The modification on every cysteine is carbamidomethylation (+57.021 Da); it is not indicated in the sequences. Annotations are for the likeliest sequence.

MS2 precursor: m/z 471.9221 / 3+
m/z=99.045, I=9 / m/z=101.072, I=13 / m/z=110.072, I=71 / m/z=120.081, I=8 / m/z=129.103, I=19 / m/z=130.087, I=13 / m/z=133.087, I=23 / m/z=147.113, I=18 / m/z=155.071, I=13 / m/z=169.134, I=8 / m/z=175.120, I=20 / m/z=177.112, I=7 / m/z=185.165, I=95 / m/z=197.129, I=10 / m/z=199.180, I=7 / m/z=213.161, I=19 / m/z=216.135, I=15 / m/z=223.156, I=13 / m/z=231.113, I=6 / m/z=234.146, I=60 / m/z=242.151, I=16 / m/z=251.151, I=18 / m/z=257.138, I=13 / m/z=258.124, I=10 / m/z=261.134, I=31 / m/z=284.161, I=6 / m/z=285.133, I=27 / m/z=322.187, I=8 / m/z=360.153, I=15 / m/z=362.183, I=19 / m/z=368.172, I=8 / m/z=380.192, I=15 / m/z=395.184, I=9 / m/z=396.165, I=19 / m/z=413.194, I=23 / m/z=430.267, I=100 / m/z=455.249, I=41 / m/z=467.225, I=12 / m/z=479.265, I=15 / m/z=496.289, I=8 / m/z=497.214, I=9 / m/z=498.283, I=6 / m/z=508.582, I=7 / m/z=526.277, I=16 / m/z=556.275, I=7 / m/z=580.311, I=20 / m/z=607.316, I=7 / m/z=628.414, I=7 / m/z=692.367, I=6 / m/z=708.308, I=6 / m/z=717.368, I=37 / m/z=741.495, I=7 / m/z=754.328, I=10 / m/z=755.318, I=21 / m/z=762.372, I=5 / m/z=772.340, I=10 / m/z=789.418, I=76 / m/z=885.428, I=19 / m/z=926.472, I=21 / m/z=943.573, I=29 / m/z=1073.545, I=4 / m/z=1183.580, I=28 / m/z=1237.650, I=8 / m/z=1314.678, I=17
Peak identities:
y1	147.113
y2	234.146
y4	430.267
y6	692.367
y7	789.418
y8	926.472
y9	1073.545
y11	1314.678
b2	213.161
y1-H2O	129.103
y1-NH3	130.087
y2-H2O	216.135
y10-H2O	1183.580
a2	185.165
internal PV-CO	169.134
internal PV	197.129
internal LQ	242.151
internal FH-CO	257.138
internal PVS	284.161
internal FH	285.133
internal QFH	413.194
internal HPFD	497.214
internal LQFH	526.277
internal PFDPV	556.275
imm. Q	101.072
imm. H	110.072
imm. F	120.081
Proposed sequence: VLQFHPFDPVSK
Estimated confidence: 0.99
Mods: none
Molecular formula: C68H100N16O17
Explained intensity: 58%
Bonds covered: 9 of 11
Source protein: Plasma membrane ATPase (SMACR_02399, A0A8S8ZI81)
Residues: 447-458
Taxon: Sordaria macrospora

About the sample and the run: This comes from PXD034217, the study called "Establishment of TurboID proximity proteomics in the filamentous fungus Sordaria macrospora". The sample material stems from Sordaria macrospora. Recorded for this sample: material: mycelium; medium: Sordaria Westergaard's medium with 50 nM biotin and 40 mg/L arginine; time: 4 days growth; treatment: biotin boost 10 µM, 30 min; extract: biotin affinity purification (Strep-Tactin). Proteins were subjected to digestion with trypsin. Instrument: Q Exactive HF. Fragment peaks have been charge-reduced to 1+ wherever their charge could be determined.